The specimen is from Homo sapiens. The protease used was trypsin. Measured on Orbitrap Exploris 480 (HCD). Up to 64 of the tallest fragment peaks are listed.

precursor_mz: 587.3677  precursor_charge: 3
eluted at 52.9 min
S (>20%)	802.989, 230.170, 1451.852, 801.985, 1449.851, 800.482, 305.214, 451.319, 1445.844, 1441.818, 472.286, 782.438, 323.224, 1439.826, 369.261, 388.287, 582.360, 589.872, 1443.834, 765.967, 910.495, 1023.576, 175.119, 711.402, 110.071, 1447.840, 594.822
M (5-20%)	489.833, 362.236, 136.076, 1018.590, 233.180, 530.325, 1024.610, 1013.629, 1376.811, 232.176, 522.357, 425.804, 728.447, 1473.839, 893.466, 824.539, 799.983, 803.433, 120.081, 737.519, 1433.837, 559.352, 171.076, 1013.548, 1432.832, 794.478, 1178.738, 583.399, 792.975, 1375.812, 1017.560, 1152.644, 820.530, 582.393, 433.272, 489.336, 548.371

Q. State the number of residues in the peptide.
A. It has 7 residues.

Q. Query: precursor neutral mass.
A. Multiplying (m/z − 1.00728) by 3 gives a neutral mass of 1759.081 Da.

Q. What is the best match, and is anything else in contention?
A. {"[TMTpro]-K[TMTpro]LQAQ[Deamidated]MK[TMTpro]": 0.99}

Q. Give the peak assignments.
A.
tag ion	305.214
b1^2+	369.261
b2^2+	425.804
y1	451.319
b3^2+	489.833
y2	582.360
b5^2+	589.872
y3	711.402
b1	737.519
y4	782.438
y5-NH3	893.466
y5	910.495
y6	1023.576
b5	1178.738

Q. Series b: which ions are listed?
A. b1, b2, b3 and b5.

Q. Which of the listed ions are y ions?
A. y1, y2, y3, y4, y5 and y6.